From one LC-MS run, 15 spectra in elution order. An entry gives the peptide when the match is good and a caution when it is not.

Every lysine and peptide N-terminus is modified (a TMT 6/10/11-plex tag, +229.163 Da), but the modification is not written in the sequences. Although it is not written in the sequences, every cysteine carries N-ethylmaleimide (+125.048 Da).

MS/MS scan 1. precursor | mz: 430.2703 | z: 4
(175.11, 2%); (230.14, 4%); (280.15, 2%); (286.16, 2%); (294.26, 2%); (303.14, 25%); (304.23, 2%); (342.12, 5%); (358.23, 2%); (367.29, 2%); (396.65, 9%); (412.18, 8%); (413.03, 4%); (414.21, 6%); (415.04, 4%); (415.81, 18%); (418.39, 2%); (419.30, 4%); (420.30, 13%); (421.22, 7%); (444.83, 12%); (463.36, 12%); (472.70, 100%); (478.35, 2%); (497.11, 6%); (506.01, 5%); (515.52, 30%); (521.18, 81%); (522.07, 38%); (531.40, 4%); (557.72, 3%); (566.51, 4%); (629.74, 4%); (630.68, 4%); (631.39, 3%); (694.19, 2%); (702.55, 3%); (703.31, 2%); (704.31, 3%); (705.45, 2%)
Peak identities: 175.11: y1 +R, 303.14: y2 +Q, 531.40: y4 +VE, 444.83: y5^2 +K, 566.51: y7^2 +QD, 415.81: b3^2 +KQD, 396.65: b4^3 +K, 472.70: b6^3 +VE, 515.52: b7^3 +Q, 286.16: y2-NH3, 414.21: y3-H2O
Best hit: KQDKVEQR
ID confidence: firm, 99%

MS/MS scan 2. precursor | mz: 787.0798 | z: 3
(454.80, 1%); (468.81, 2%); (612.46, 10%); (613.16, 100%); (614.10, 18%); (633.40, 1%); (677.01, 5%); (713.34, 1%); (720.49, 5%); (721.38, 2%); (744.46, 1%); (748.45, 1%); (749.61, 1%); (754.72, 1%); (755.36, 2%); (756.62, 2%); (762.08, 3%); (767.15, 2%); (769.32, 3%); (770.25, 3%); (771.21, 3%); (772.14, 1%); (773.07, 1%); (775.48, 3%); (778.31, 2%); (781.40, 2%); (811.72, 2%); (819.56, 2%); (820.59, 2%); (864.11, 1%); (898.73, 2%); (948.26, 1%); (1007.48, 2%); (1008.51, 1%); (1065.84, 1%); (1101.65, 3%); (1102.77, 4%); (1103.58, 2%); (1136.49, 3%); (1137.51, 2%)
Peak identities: 1136.49: y11, 612.46: b7^2, 771.21: b10^2 +EST, 820.59: b11^2 +V, 755.36: b3-H2O, 762.08: b10-H2O^2, 1137.51: y11+i
Best hit: EKGYATDESTVSSVQGSR
ID confidence: good, 90%

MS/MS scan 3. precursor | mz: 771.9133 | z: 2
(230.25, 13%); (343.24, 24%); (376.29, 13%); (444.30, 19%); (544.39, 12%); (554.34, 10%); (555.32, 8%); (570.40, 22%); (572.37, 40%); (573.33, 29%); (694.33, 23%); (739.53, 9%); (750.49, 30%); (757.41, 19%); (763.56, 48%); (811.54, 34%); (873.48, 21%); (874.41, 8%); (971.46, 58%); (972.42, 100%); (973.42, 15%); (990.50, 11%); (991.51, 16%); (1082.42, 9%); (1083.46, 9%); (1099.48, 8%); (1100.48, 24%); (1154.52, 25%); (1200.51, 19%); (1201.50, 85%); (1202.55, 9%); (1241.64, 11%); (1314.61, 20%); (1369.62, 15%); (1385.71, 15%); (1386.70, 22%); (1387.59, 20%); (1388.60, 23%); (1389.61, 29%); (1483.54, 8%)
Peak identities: 874.41: y7, 971.46: y8 +P, 1099.48: y9 +Q, 1200.51: y10 +T, 343.24: b1 +L, 444.30: b2 +T, 572.37: b3 +Q, 990.50: b7, 1082.42: y9-NH3, 554.34: b3-H2O, 544.39: a3
Best hit: LTQPSSFYSQR
ID confidence: firm, 99%

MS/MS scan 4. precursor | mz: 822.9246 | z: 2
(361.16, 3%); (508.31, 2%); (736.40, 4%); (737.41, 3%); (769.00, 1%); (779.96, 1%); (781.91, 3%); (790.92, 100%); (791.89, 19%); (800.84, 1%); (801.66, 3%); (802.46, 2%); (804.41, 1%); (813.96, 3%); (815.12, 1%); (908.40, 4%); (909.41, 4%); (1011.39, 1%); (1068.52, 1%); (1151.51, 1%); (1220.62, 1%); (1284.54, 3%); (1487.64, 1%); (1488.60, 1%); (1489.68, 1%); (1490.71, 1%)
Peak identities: 361.16: y2 +WR, 1284.54: b10, 813.96: precursor-H2O^2
Best hit: TVM[Oxidation]YTAVGSEWR
ID confidence: good, 90%

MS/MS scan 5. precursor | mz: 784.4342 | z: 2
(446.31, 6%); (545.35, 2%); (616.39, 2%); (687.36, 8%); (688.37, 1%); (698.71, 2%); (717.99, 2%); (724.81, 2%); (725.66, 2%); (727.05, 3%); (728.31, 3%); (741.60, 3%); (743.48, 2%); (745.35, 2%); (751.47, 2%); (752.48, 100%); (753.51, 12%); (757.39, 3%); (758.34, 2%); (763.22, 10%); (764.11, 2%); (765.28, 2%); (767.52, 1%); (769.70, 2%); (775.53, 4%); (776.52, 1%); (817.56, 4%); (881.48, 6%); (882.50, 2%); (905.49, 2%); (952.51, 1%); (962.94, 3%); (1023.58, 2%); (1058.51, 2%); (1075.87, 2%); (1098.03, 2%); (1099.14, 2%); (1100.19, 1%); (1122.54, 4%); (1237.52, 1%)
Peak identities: 881.48: y6, 1122.54: y9 +VAA, 446.31: b2 +TD, 616.39: b4 +VA, 687.36: b5 +A, 775.53: precursor-H2O^2, 688.37: b5+i, 882.50: y6+i
Best hit: TDVAAPFGGM[Oxidation]K
ID confidence: good, 90%

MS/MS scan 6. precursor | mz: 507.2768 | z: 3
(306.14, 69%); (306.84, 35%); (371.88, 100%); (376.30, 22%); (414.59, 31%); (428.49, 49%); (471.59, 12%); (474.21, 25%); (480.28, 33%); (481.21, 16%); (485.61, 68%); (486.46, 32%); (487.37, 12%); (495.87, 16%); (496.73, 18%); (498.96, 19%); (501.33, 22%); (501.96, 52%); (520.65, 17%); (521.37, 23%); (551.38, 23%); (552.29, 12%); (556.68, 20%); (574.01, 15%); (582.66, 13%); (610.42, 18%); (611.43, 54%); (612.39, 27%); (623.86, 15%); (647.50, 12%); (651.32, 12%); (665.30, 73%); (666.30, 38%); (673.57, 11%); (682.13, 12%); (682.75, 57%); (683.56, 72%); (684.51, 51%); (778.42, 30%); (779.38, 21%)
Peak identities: 480.28: y4, 551.38: y5 +A, 665.30: y6 +N, 778.42: y7 +L, 474.21: b2 +MI, 611.43: b3 +H, 306.14: b3^2, 371.88: b4^2 +M, 428.49: b5^2 +L, 485.61: b6^2 +N, 520.65: b7^2 +A, 556.68: b8^2 +A, 673.57: b10^2 +AY, 501.33: precursor-H2O^3, 612.39: b3+i, 666.30: y6+i
Best hit: MIHMLNAAAYR
ID confidence: firm, 99%

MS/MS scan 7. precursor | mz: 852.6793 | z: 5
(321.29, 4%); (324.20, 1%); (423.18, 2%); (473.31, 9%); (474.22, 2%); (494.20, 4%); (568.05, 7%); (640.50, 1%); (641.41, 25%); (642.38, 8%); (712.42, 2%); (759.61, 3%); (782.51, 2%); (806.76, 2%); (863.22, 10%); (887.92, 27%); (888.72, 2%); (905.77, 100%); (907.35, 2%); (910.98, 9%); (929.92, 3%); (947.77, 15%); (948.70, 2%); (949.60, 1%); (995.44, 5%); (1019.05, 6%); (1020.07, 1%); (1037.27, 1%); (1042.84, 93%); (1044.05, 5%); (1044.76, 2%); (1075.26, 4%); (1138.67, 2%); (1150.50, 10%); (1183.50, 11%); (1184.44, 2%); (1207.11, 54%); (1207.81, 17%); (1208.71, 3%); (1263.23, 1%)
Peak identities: 473.31: y2 +PK, 641.41: y4 +PA, 321.29: y4^2, 712.42: y5 +A, 568.05: y9^2, 759.61: b16^3, 910.98: b18^3 +PK, 995.44: b21^3 +PGV, 1019.05: b22^3 +A, 1042.84: b23^3 +A, 1150.50: b26^3 +PPE, 1183.50: b27^3 +V, 1207.11: b28^3 +A, 863.22: b5-H2O, 474.22: y2+i, 642.38: y4+i
Best hit: QEQHEEEKAPEVSPAQPKPGVAAPPEVAPAPK
ID confidence: good, 90%

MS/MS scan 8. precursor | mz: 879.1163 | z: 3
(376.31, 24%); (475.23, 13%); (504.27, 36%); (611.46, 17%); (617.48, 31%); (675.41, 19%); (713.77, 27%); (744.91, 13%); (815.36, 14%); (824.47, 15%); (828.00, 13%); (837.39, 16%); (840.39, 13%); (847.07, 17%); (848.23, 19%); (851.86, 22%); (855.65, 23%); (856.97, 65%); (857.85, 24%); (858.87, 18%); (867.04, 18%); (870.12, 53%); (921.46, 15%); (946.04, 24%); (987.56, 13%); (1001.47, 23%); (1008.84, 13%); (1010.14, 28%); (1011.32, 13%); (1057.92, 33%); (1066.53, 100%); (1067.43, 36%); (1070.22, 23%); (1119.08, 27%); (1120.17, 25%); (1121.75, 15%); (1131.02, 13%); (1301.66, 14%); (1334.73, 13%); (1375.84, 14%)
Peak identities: 376.31: y1 +K, 504.27: y2 +Q, 617.48: y3 +I, 987.56: y6 +NQQ, 1301.66: y9 +DAQ, 675.41: b4, 921.46: b6 +DM, 611.46: b9^2 +GNE, 1334.73: b10 +I, 946.04: b15^2, 1010.14: b16^2 +Q, 1066.53: b17^2 +I, 1131.02: b18^2 +Q, 855.65: y5-H2O, 1057.92: b17-H2O^2, 1121.75: b18-H2O^2
Best hit: NM[Oxidation]ALDMGNEIDAQNQQIQK
ID confidence: fair, 65%
Could also be: NMALDM[Oxidation]GNEIDAQNQQIQK [speculative, 25%]

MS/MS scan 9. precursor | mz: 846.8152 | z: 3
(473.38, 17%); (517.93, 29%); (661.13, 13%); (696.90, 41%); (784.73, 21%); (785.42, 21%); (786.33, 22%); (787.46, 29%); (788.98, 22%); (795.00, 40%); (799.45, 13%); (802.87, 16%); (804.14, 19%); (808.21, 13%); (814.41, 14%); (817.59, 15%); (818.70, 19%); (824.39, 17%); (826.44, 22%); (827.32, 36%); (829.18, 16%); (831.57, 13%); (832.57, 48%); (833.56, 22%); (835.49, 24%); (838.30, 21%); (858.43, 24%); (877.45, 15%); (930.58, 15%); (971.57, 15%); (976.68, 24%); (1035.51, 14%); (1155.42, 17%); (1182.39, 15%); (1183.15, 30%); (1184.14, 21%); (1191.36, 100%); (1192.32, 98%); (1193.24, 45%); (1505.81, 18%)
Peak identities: 517.93: y6^2, 976.68: y14^2, 930.58: b4, 817.59: b10^2, 1183.15: b14^2, 788.98: b14^3
Best hit: KLTELSMQDEELMKR
ID confidence: fair, 65%
Could also be: none of these [speculative, 35%]

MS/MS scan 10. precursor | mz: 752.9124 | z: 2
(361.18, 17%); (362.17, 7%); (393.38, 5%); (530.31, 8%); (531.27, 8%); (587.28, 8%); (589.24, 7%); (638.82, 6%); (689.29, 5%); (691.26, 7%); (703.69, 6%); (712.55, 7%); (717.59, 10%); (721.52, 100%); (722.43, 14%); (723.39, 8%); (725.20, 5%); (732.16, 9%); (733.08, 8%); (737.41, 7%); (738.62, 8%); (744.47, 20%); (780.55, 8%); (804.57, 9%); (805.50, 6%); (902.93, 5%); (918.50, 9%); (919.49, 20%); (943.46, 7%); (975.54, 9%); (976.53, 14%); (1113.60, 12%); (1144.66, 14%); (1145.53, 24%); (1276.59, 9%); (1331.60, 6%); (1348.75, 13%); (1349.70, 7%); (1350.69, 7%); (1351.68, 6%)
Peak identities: 361.18: y2 +WR, 587.28: y4 +PE, 393.38: b1 +Y, 691.26: b4 +GLQ, 804.57: b5 +L, 918.50: b6 +N, 1144.66: b8 +PE
Best hit: YGLQLNPEWR
ID confidence: good, 90%

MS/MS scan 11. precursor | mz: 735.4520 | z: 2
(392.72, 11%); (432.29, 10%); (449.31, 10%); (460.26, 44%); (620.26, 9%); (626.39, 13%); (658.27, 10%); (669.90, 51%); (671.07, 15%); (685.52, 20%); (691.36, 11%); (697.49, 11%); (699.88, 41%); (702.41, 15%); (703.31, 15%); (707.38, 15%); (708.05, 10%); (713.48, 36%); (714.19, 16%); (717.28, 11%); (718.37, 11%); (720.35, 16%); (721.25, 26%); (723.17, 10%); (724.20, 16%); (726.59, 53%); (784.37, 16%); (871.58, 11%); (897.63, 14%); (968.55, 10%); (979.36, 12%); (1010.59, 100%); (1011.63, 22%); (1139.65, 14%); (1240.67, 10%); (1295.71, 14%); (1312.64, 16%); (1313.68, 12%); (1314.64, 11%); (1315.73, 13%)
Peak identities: 1010.59: y9, 1139.65: y10 +E, 460.26: b2 +TE, 784.37: b5 +PQV, 897.63: b6 +L, 968.55: b7 +A, 1295.71: b10 +TLL, 432.29: a2, 726.59: precursor-H2O^2, 1011.63: y9+i
Best hit: TEPQVLATLLR
ID confidence: firm, 99%

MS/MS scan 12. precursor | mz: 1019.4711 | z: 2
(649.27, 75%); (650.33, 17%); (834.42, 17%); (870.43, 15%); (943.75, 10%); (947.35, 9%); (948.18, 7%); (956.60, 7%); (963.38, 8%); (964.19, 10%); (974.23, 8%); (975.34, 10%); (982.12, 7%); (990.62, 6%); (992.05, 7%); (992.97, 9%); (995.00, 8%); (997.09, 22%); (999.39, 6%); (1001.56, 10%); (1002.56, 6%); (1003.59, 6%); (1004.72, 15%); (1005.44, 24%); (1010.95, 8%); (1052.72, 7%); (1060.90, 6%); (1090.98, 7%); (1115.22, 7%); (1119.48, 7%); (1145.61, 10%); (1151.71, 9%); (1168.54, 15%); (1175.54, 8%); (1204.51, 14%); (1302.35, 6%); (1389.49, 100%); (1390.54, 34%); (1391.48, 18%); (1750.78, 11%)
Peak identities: 649.27: y5, 1204.51: y9, 834.42: b4, 947.35: b5 +L, 1175.54: b6 +C, 1389.49: b8 +VD, 650.33: y5+i, 948.18: b5+i, 1390.54: b8+i
Best hit: FCNDLCVDPTEFR
ID confidence: good, 90%

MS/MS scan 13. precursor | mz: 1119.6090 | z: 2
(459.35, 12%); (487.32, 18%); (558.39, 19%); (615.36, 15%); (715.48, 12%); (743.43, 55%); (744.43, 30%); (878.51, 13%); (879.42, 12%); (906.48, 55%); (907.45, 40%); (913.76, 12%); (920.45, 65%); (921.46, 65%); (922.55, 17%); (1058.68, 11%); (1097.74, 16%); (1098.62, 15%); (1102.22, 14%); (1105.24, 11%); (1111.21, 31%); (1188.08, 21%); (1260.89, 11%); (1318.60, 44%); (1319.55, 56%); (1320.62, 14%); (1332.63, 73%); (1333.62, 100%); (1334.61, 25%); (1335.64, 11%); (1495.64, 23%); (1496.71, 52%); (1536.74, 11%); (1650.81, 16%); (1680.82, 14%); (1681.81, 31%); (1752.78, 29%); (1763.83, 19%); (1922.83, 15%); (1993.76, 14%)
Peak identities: 920.45: y8, 1332.63: y12, 1495.64: y13 +Y, 1680.82: y15 +GQ, 487.32: b3 +SGL, 558.39: b4 +A, 615.36: b5 +G, 743.43: b6 +Q, 906.48: b7 +Y, 1318.60: b11, 1536.74: b13 +FA, 459.35: a3, 715.48: a6, 878.51: a7, 744.43: b6+i, 907.45: b7+i
Best hit: SGLAGQYPLSDFALLTEAR
ID confidence: good, 90%

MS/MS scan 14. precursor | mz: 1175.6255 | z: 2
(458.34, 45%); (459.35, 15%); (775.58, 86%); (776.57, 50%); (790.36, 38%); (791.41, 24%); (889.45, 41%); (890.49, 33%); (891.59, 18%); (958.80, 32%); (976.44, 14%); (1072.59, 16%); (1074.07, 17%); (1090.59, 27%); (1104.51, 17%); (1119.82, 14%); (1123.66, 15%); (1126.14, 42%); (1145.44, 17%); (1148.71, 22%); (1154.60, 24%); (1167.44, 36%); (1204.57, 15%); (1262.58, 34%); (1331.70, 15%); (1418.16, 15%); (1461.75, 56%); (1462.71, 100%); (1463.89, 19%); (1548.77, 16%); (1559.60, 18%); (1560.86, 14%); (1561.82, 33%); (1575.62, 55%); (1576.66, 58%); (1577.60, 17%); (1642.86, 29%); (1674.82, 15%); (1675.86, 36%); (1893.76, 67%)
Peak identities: 775.58: y6, 1461.75: y12, 1560.86: y13 +V, 1674.82: y14 +N, 458.34: b2 +LD, 790.36: b5 +SMN, 889.45: b6 +V, 976.44: b7 +S, 1331.70: b10 +LNQ, 1575.62: b12 +ED, 1072.59: b8-NH3, 1167.44: precursor-NH3^2, 459.35: b2+i, 776.57: y6+i, 791.41: b5+i, 1576.66: b12+i
Best hit: LDSMNVSLNQEDLNLLFR
ID confidence: good, 90%

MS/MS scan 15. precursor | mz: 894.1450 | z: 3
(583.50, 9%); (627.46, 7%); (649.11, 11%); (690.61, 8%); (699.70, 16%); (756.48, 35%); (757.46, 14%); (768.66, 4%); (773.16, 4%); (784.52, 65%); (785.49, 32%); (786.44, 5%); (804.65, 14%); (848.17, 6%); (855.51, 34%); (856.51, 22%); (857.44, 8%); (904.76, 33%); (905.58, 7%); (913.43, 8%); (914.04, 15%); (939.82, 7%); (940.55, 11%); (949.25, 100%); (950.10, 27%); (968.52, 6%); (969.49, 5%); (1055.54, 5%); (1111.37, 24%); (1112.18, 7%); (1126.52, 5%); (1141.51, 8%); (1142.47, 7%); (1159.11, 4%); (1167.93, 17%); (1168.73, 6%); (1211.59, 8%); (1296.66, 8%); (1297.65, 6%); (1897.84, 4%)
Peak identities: 784.52: y7, 855.51: y8 +A, 1055.54: y10 +SL, 627.46: b4, 756.48: b5 +E, 1126.52: b9, 1296.66: b11 +GL, 649.11: b11^2, 699.70: b12^2 +T, 913.43: b15^2 +CSL, 949.25: b16^2 +A, 1111.37: b19^2 +PNI, 1167.93: b20^2 +L, 690.61: b12-H2O^2, 804.65: b13-H2O^2, 904.76: b15-H2O^2, 757.46: b5+i, 785.49: y7+i, 856.51: y8+i, 1297.65: b11+i
Best hit: ALNVEPDGTGLTCSLAPNILSQL
ID confidence: good, 90%

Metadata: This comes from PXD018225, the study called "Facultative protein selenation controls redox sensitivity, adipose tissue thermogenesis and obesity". The material is from Mus musculus. The sample was digested using trypsin. Acquisition: CID on LTQ Orbitrap Velos. Fragment tolerance: 0.5 m/z.